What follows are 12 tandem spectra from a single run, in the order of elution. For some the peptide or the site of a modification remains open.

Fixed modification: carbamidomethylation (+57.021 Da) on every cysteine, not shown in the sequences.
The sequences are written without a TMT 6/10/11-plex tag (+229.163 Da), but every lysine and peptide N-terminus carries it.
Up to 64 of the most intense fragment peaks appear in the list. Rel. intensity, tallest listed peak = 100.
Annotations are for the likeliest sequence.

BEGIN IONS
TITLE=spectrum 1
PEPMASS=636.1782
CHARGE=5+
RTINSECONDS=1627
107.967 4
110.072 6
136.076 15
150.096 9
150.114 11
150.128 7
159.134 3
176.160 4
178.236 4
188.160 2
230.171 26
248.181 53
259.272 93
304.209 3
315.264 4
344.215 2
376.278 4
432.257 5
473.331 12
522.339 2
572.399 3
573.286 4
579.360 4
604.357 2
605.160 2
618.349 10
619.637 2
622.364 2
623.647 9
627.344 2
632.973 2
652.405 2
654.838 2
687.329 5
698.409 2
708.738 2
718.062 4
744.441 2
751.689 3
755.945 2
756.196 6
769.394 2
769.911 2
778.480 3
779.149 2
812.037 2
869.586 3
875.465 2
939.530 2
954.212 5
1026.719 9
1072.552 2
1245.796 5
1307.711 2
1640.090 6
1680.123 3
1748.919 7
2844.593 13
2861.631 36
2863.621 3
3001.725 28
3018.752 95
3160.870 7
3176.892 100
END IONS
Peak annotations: 376.278 -> y1 +K; 473.331 -> y2 +P; 1026.719 -> y5 +PVK; 1640.090 -> y8 +QQK; 344.215 -> b1 +N; 573.286 -> b3 +NN[Deamidated]; 687.329 -> b4 +N; 769.394 -> b9²⁺; 812.037 -> y8-NH3²⁺; 3176.892 -> parent; 110.072 -> imm(H); 230.171 -> whole tag
Likeliest peptide: NNN[Deamidated]NNKNQHQQKPVKPK (45%) or NN[Deamidated]NNNKNQHQQKPVKPK (40%)
The fragments leave the site open.

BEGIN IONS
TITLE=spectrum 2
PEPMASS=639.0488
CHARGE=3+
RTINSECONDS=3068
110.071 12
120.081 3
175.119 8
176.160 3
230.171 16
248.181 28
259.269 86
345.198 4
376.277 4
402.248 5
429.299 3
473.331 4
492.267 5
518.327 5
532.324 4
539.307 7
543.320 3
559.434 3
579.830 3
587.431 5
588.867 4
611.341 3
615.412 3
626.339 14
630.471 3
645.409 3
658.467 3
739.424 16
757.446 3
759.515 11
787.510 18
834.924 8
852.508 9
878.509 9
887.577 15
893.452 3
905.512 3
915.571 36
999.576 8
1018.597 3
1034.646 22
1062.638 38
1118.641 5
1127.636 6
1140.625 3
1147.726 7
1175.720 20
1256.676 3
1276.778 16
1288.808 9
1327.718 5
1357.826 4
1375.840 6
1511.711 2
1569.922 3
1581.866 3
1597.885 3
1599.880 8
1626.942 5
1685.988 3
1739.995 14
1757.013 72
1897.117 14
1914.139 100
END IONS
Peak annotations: 175.119 -> y1 +R; 402.248 -> y4 +GGL; 539.307 -> y5 +H; 626.339 -> y6 +S; 739.424 -> y7 +I; 852.508 -> y8 +I; 999.576 -> y9 +F; 1127.636 -> y10 +Q; 1256.676 -> y11 +E; 1327.718 -> y12 +A; 587.431 -> b1 +K; 658.467 -> b2 +A; 787.510 -> b3 +E; 915.571 -> b4 +Q; 1062.638 -> b5 +F; 1175.720 -> b6 +I; 1288.808 -> b7 +I; 1375.840 -> b8 +S; 1569.922 -> b10 +HG; 1626.942 -> b11 +G; 1357.826 -> b8-H2O; 559.434 -> a1; 630.471 -> a2; 759.515 -> a3; 887.577 -> a4; 1034.646 -> a5; 1147.726 -> a6; 1914.139 -> parent; 110.071 -> imm(H); 120.081 -> imm(F); 230.171 -> whole tag
Likeliest peptide: KAEQFIISHGGLR picked at isotope +1 (99%)

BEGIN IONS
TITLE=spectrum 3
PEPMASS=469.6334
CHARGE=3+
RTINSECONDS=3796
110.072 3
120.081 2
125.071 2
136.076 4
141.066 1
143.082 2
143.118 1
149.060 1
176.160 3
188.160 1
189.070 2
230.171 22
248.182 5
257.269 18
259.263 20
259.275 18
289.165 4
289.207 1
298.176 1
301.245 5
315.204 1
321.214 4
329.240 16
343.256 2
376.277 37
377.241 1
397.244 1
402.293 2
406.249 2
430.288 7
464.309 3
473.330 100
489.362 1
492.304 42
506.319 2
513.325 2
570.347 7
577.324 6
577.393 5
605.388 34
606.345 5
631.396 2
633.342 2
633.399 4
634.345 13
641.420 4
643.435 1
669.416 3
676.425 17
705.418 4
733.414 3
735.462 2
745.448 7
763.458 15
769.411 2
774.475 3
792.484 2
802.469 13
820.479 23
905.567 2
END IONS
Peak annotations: 376.277 -> y1 +K; 473.330 -> y2 +P; 643.435 -> y4 +GL; 329.240 -> b1 +V; 492.304 -> b2 +Y; 605.388 -> b3 +I; 676.425 -> b4 +A; 763.458 -> b5 +S; 820.479 -> b6 +G; 745.448 -> b5-H2O; 802.469 -> b6-H2O; 301.245 -> a1; 464.309 -> a2; 577.393 -> a3; 735.462 -> a5; 792.484 -> a6; 136.076 -> imm(Y); 230.171 -> whole tag
Likeliest peptide: VYIASGLPK picked at isotope +1 (99%)

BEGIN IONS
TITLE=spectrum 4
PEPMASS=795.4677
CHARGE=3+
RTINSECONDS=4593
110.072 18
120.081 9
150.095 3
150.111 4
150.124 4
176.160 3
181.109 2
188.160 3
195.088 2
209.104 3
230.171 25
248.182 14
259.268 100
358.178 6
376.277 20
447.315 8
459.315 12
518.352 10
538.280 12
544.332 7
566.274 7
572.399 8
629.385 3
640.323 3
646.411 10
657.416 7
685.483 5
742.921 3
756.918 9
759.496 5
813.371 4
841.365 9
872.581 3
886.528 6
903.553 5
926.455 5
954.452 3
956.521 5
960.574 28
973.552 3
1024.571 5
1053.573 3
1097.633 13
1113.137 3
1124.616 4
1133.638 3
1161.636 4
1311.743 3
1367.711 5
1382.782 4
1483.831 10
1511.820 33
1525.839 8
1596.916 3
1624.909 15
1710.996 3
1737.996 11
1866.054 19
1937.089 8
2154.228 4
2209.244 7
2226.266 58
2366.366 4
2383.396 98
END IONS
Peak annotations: 376.277 -> y1 +K; 447.315 -> y2 +A; 518.352 -> y3 +A; 646.411 -> y4 +Q; 759.496 -> y5 +I; 872.581 -> y6 +L; 544.332 -> b4; 657.416 -> b5 +I; 973.552 -> b7 +CR; 1311.743 -> b11; 1382.782 -> b12 +A; 1511.820 -> b13 +E; 1624.909 -> b14 +L; 1737.996 -> b15 +I; 1866.054 -> b16 +Q; 1937.089 -> b17 +A; 629.385 -> y4-NH3; 956.521 -> b7-NH3; 1053.573 -> b8-NH3; 1124.616 -> b9-NH3; 1483.831 -> a13; 1596.916 -> a14; 2383.396 -> parent; 230.171 -> whole tag
Likeliest peptide: GSGLICRPAVAAELIQAAK picked at isotope +1 (99%)

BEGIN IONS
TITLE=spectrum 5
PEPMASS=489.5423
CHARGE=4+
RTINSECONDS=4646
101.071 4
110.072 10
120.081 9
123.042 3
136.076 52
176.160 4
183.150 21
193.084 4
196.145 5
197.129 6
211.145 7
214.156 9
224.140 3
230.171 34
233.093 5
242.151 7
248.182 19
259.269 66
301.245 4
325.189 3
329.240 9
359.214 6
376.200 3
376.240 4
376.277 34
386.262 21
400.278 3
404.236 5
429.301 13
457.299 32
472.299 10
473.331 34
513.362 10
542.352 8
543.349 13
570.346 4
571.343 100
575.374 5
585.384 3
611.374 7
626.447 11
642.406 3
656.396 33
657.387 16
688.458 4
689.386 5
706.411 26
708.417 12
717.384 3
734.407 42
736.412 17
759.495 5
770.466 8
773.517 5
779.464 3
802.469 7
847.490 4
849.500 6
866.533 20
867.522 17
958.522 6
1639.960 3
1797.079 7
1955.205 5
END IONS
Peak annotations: 376.277 -> y1 +K; 473.331 -> y2 +P; 770.466 -> y5 +IN[Ammonia-loss]S; 867.522 -> y6 +P; 611.374 -> y9²⁺ +LQL; 329.240 -> b1 +V; 386.262 -> b2 +G; 457.299 -> b3 +A; 571.343 -> b4 +N; 734.407 -> b5 +Y; 847.490 -> b6 +L; 542.352 -> y3-H2O; 849.500 -> y6-H2O; 717.384 -> b5-NH3; 958.522 -> b7-NH3; 301.245 -> a1; 429.301 -> a3; 543.349 -> a4; 706.411 -> a5; 183.150 -> int(LP-CO); 211.145 -> int(LP); 214.156 -> int(LQ-CO); 242.151 -> int(LQ); 101.071 -> imm(Q); 136.076 -> imm(Y); 230.171 -> whole tag
Likeliest peptide: VGANYLQLPIN[Ammonia-loss]SPK (65%) or VGANYLQ[Ammonia-loss]LPINSPK (5%)
The fragments leave the site open.

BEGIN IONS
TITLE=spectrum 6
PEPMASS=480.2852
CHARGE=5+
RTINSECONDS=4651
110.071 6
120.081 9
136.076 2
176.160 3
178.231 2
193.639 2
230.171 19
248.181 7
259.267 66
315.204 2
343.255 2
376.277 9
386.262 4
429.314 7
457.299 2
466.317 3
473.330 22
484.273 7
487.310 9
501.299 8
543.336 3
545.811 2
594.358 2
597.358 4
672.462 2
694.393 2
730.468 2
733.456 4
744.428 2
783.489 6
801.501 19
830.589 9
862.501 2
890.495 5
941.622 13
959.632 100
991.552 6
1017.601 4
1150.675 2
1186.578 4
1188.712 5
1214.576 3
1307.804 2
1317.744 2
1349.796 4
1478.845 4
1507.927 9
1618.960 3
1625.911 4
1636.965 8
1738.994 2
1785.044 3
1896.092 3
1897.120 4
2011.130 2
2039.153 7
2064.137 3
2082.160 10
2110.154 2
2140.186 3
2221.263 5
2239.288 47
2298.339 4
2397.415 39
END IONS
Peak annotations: 376.277 -> y1 +K; 473.330 -> y2 +P; 830.589 -> y3 +K; 1307.804 -> y7; 1507.927 -> y9 +TV; 1636.965 -> y10 +E; 1897.120 -> y12 +LF; 193.639 -> b1²⁺ +R; 501.299 -> b2 +D; 890.495 -> b5 +LFE; 991.552 -> b6 +T; 545.811 -> b7²⁺ +V; 1317.744 -> b9 +LN; 1618.960 -> y10-H2O; 484.273 -> b2-NH3; 597.358 -> b3-NH3; 744.428 -> b4-NH3; 862.501 -> a5; 2397.415 -> parent; 120.081 -> imm(F); 230.171 -> whole tag
Likeliest peptide: RDLFETVLNVEKPK plus a sodium ion in place of a proton (+21.982 Da), site not determined (90%)

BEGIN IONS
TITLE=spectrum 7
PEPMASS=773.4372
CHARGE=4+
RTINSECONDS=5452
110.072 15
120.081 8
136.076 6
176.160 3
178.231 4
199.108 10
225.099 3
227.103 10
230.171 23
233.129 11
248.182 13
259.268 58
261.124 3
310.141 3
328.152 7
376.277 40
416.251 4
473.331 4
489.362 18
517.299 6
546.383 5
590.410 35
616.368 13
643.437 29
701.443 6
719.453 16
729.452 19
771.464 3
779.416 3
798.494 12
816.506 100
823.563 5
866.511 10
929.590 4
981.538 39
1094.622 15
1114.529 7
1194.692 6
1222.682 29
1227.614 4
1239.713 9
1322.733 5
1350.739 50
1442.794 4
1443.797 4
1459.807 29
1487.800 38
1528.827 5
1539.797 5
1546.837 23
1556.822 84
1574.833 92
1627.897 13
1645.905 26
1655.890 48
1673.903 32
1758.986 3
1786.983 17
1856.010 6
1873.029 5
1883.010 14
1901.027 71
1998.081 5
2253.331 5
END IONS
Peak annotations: 376.277 -> y1 +K; 489.362 -> y2 +I; 590.410 -> y3 +T; 719.453 -> y4 +E; 816.506 -> y5 +P; 929.590 -> y6 +I; 416.251 -> b1 +W; 517.299 -> b2 +T; 616.368 -> b3 +V; 729.452 -> b4 +L; 866.511 -> b5 +H; 981.538 -> b6 +D; 1094.622 -> b7 +L; 1222.682 -> b8 +Q; 1350.739 -> b9 +Q; 1487.800 -> b10 +H; 1574.833 -> b11 +S; 1673.903 -> b12 +V; 1786.983 -> b13 +I; 1901.027 -> b14 +N; 1998.081 -> b15 +P; 701.443 -> y4-H2O; 798.494 -> y5-H2O; 1556.822 -> b11-H2O; 1655.890 -> b12-H2O; 1883.010 -> b14-H2O; 1194.692 -> a8; 1459.807 -> a10; 1546.837 -> a11; 1645.905 -> a12; 1758.986 -> a13; 1873.029 -> a14; 199.108 -> int(PE-CO); 225.099 -> int(HS); 227.103 -> int(PE); 233.129 -> int(PY-CO); 261.124 -> int(PY); 310.141 -> int(PET-H2O); 328.152 -> int(PET); 110.072 -> imm(H); 136.076 -> imm(Y); 230.171 -> whole tag
Likeliest peptide: WTVLHDLQQHSVINPYIPETIK picked at isotope +1 (99%)

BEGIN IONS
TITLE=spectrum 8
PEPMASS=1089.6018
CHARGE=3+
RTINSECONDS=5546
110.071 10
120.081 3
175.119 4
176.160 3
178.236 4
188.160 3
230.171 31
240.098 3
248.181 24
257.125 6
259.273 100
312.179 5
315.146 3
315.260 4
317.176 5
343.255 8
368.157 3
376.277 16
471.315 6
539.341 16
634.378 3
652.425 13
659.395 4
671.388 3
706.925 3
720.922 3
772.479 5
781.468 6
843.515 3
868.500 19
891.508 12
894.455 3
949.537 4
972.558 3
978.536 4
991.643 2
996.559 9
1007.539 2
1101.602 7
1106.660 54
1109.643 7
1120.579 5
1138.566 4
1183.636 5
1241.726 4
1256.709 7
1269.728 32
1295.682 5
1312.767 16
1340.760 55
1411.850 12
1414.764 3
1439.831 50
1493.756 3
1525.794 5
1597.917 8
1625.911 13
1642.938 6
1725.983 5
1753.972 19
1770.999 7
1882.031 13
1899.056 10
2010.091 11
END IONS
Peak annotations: 376.277 -> y1 +K; 539.341 -> y2 +Y; 652.425 -> y3 +L; 781.468 -> y4 +E; 868.500 -> y5 +S; 996.559 -> y6 +Q; 1109.643 -> y7 +I; 1256.709 -> y8 +F; 343.255 -> b1 +I; 471.315 -> b2 +Q; 634.378 -> b3 +Y; 991.643 -> b4 +K; 1106.660 -> b5 +D; 1269.728 -> b6 +Y; 1340.760 -> b7 +A; 1439.831 -> b8 +V; 1625.911 -> b9 +W; 1753.972 -> b10 +Q; 1882.031 -> b11 +Q; 2010.091 -> b12 +Q; 315.260 -> a1; 1241.726 -> a6; 1312.767 -> a7; 1597.917 -> a9; 1725.983 -> a10; 257.125 -> int(QQ); 315.146 -> int(WQ); 120.081 -> imm(F); 230.171 -> whole tag
Likeliest peptide: IQYKDYAVWQQQFIQSELYK picked at isotope +1 (99%)

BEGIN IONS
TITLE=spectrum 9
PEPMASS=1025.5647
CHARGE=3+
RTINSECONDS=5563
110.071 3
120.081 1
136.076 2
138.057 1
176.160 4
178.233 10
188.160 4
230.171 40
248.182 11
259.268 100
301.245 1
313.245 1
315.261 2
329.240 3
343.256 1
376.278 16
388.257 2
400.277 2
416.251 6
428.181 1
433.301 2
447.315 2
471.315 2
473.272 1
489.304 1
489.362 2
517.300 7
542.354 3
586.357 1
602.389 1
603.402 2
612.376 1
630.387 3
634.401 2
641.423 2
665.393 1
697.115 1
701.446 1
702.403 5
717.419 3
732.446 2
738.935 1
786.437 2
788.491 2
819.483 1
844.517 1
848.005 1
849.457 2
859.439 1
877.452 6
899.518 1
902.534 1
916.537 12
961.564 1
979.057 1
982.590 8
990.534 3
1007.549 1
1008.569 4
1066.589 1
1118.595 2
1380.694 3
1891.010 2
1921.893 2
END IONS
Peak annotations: 376.278 -> y1 +K; 489.362 -> y2 +I; 603.402 -> y3 +N; 732.446 -> y4 +E; 819.483 -> y5 +S; 916.537 -> y6 +P; 416.251 -> b1 +W; 517.300 -> b2 +T; 630.387 -> b3 +I; 717.419 -> b4 +S; 877.452 -> b5 +C; 990.534 -> b6 +L; 1118.595 -> b7 +Q; 1380.694 -> b9 +FD; 899.518 -> y6-NH3; 738.935 -> y9-NH3²⁺; 612.376 -> b3-H2O; 859.439 -> b5-H2O; 388.257 -> a1; 489.304 -> a2; 602.389 -> a3; 849.457 -> a5; 428.181 -> int(PSEN); 542.354 -> int(KPS); 120.081 -> imm(F); 136.076 -> imm(Y); 230.171 -> whole tag
Likeliest peptide: WTISCLQFDISYGKPSENIK picked at isotope +1 (99%)

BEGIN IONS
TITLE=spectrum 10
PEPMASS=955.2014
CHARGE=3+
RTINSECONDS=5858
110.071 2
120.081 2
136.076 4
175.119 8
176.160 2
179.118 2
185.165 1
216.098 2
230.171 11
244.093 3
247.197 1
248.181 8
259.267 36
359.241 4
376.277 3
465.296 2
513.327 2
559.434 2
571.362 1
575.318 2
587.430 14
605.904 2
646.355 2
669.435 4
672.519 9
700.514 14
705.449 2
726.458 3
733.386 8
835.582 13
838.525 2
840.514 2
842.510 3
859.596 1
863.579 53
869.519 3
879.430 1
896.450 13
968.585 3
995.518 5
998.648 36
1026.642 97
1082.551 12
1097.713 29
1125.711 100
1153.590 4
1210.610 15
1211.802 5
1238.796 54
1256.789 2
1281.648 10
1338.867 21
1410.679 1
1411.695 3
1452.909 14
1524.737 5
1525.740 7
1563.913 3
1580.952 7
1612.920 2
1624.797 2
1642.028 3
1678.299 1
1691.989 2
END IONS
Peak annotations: 175.119 -> y1 +R; 359.241 -> y3 +LA; 575.318 -> y5 +SE; 646.355 -> y6 +A; 733.386 -> y7 +S; 896.450 -> y8 +Y; 995.518 -> y9 +V; 1082.551 -> y10 +S; 1153.590 -> y11 +A; 1210.610 -> y12 +G; 1281.648 -> y13 +A; 1410.679 -> y14 +E; 1524.737 -> y15 +N; 587.430 -> b1 +K; 700.514 -> b2 +I; 863.579 -> b3 +Y; 1026.642 -> b4 +Y; 1125.711 -> b5 +V; 1238.796 -> b6 +I; 669.435 -> b7²⁺ +V; 726.458 -> b8²⁺ +N; 1580.952 -> b9 +E; 879.430 -> y8-NH3; 1563.913 -> b9-NH3; 1691.989 -> b11-NH3; 559.434 -> a1; 672.519 -> a2; 835.582 -> a3; 998.648 -> a4; 1097.713 -> a5; 216.098 -> int(GAS); 244.093 -> int(NE); 136.076 -> imm(Y); 230.171 -> whole tag; 1411.695 -> y14+i; 1525.740 -> y15+i
Likeliest peptide: KIYYVIVNEAGASVYSASELAR picked at isotope +2 (99%)

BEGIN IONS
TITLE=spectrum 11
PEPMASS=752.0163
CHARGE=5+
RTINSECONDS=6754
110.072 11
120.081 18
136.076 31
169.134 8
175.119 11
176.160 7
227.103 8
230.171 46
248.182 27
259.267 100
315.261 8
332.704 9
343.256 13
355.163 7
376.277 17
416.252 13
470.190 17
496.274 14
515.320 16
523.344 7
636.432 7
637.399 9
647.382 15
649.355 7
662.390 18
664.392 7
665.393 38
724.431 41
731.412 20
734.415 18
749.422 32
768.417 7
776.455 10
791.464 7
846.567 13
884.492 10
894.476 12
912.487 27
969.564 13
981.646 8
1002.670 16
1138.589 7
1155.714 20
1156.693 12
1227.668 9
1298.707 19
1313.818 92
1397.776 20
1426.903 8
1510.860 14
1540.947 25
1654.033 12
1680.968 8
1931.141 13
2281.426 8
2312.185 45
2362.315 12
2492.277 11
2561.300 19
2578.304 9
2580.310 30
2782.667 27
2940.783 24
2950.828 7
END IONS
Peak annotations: 376.277 -> y1 +K; 523.344 -> y2 +F; 636.432 -> y3 +L; 846.567 -> y5 +PI; 1002.670 -> y6 +R; 1313.818 -> y9 +PVD; 1426.903 -> y10 +I; 1540.947 -> y11 +N; 1654.033 -> y12 +L; 1931.141 -> y14 +NY; 416.252 -> b1 +W; 515.320 -> b2 +V; 662.390 -> b3 +F; 749.422 -> b4 +S; 912.487 -> b5 +Y; 1138.589 -> b7 +PE; 731.412 -> b4-H2O; 894.476 -> b5-H2O; 884.492 -> a5; 355.163 -> int(PEQ); 470.190 -> int(PEQD); 120.081 -> imm(F); 136.076 -> imm(Y); 230.171 -> whole tag
Likeliest peptide: WVFSYPEQDIETVNYLNIPVDRPILFK picked at isotope +2 (95%)

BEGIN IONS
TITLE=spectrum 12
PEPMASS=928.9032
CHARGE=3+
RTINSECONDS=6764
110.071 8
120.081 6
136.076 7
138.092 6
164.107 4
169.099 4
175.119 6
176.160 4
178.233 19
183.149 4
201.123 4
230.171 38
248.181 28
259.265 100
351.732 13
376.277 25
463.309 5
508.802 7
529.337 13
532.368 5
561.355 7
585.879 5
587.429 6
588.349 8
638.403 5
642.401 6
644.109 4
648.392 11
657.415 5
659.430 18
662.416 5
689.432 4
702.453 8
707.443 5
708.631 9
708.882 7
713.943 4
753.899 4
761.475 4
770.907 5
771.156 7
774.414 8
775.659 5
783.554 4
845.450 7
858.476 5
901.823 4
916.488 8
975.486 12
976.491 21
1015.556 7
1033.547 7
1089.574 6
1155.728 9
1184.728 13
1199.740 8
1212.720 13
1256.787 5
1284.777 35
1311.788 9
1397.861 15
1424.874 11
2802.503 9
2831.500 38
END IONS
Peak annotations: 376.277 -> y1 +K; 532.368 -> y3 +GV; 587.429 -> b1 +K; 783.554 -> b3 +PV; 1155.728 -> b6 +PFQ; 1284.777 -> b7 +E; 1397.861 -> b8 +L; 1256.787 -> a7; 120.081 -> imm(F); 230.171 -> whole tag
Likeliest peptide: KPVPFQELLN[Deamidated]EIASLLGVK picked at isotope +1 (50%) or KPVPFQELLNEIASLLGVK picked at isotope +2 (20%)
A deamidated peptide is hard to tell from a heavier isotope of the unmodified one.

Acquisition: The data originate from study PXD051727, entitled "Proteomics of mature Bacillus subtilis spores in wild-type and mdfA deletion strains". Sample species: Bacillus subtilis PY79. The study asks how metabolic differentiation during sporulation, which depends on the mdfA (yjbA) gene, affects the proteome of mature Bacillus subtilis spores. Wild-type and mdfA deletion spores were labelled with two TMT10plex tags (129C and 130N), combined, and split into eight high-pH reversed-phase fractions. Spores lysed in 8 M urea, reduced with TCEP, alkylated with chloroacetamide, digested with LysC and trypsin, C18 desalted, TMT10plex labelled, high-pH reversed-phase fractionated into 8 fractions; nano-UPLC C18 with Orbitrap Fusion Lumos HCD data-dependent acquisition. Experimental condition: strain: PY79; material: mature spores; extract: high pH reversed-phase peptide fraction; fraction: 7. The enzyme used for digestion was trypsin.